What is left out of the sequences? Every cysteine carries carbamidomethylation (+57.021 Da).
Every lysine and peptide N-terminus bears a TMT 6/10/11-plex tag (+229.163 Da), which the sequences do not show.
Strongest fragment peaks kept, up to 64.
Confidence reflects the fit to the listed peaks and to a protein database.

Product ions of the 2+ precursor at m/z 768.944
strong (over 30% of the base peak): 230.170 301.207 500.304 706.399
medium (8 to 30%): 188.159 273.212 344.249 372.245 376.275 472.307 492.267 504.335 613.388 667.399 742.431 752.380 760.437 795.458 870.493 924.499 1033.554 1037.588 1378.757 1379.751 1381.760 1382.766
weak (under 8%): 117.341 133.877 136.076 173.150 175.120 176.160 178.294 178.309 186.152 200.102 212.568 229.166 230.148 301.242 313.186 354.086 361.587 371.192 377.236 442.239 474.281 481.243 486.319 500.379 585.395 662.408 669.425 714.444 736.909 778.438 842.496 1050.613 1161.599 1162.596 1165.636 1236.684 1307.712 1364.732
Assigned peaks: [(136.076, "imm Y"), (200.102, "internal AQ"), (230.170, "tag ion"), (273.212, "a1"), (301.207, "b1"), (313.186, "internal AQL"), (344.249, "a2"), (371.192, "internal QLE"), (372.245, "b2"), (376.275, "y1"), (472.307, "a3"), (500.304, "b3"), (504.335, "y2"), (585.395, "a4"), (613.388, "b4"), (667.399, "y3"), (742.431, "b5"), (760.437, "p-NH3 2+"), (778.438, "y4-NH3"), (795.458, "y4"), (842.496, "a6"), (870.493, "b6"), (924.499, "y5"), (1033.554, "b7"), (1037.588, "y6"), (1165.636, "y7"), (1236.684, "y8")]
Best hit: AAQLEQYQK
Confidence in the match: 0.99
Calculated monoisotopic mass: 1535.8713 Da; Matched intensity: 65%; Observed mass: 1535.873 Da

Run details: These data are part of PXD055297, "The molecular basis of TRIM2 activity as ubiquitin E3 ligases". Species in the dataset: Homo sapiens and Mus musculus. Experimental condition: method: TMT isobaric labelling, high pH reversed-phase fractionation, nanoLC-MS/MS DDA; fraction: fraction 11. Enzyme: trypsin. Tandem mass spectra were obtained by HCD.